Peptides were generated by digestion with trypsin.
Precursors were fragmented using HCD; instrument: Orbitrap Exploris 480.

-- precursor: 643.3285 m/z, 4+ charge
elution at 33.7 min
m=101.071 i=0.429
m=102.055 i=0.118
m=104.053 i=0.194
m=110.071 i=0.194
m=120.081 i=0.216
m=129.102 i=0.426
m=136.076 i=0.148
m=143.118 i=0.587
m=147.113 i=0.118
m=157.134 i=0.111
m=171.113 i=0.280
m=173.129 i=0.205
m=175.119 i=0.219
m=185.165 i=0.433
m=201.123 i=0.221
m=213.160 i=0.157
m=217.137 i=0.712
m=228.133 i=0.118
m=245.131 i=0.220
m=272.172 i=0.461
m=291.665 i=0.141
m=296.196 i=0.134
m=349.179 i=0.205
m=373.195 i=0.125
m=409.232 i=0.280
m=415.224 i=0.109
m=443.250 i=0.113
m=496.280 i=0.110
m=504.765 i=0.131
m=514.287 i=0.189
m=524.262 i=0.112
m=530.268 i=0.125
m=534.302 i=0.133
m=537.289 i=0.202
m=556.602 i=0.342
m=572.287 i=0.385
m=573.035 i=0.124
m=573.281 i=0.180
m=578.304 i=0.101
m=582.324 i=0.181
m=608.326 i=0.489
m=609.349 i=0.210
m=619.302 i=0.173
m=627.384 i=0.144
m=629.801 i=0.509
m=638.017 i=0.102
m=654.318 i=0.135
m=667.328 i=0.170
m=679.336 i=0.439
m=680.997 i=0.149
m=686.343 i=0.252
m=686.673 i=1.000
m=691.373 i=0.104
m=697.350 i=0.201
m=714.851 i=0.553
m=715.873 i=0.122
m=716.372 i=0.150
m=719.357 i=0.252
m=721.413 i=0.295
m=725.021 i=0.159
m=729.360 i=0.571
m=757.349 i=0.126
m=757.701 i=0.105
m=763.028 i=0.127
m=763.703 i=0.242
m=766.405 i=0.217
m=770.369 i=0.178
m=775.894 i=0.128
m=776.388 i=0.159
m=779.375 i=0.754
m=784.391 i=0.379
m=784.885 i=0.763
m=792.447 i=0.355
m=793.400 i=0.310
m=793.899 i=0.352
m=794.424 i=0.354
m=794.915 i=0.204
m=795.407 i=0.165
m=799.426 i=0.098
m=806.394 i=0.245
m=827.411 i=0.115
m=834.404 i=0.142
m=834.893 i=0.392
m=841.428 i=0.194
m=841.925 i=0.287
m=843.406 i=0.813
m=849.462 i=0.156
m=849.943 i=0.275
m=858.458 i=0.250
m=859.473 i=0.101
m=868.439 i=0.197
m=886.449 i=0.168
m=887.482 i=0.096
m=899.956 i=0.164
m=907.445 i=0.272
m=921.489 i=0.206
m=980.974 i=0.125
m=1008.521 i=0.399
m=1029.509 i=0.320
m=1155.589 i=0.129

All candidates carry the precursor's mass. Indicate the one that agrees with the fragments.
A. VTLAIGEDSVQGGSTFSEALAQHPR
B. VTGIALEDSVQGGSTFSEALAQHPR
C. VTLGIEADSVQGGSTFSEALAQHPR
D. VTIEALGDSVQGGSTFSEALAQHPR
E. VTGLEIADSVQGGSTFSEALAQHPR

D fits best. Compare the matched b and y ions: 17 for A, 17 for B, 17 for C, 19 for D and 17 for E.

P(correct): 0.99
Peak annotations:
- 101.071: immonium Q
- 102.055: immonium E
- 110.071: immonium H
- 120.081: immonium F
- 173.129: a2
- 175.119: y1
- 201.123: b2
- 272.172: y2
- 296.196: b3-H2O
- 409.232: y3
- 443.250: b4
- 496.280: b5-H2O
- 504.765: y9^2
- 514.287: b5
- 537.289: y4
- 578.304: y10^2
- 608.326: y5
- 686.343: y20^3
- 721.413: y6
- 729.360: y14^2
- 784.391: y15-H2O^2
- 792.447: y7
- 799.426: b8
- 834.404: y16-NH3^2
- 858.458: a9
- 868.439: b9-H2O
- 886.449: b9
- 921.489: y8
- 1008.521: y9
- 1155.589: y10